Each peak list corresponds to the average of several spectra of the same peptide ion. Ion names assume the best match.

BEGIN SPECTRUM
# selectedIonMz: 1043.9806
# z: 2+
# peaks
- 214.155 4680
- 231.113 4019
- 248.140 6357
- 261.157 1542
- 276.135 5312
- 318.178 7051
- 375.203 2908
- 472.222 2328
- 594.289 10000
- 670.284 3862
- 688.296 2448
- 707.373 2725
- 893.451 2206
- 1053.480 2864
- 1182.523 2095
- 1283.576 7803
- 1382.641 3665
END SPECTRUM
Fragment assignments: 261.157 (y3) | 318.178 (y4) | 594.289 (y6) | 707.373 (y7) | 893.451 (y8) | 1053.480 (y9) | 1182.523 (y10) | 1283.576 (y11) | 1382.641 (y12) | 276.135 (b2) | 375.203 (b3) | 472.222 (b4-H2O) | 688.296 (b6-NH3) | 248.140 (a2)
Plausible peptides: {"QFVDNTVTEC(+57.02)WIFEGGGK": 0.99}
Modified residues: carbamidomethylation on C10; Chemical formula: C93H135N23O30S; Backbone bonds with an ion: 11 of 17; Protein: ATP-binding protein Uup (uup, P43672); Order not shown by the fragments: Q1-F2, D4-T6, F13-E14, G16-K18

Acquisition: The sample comes from Escherichia coli. Frag. method: HCD.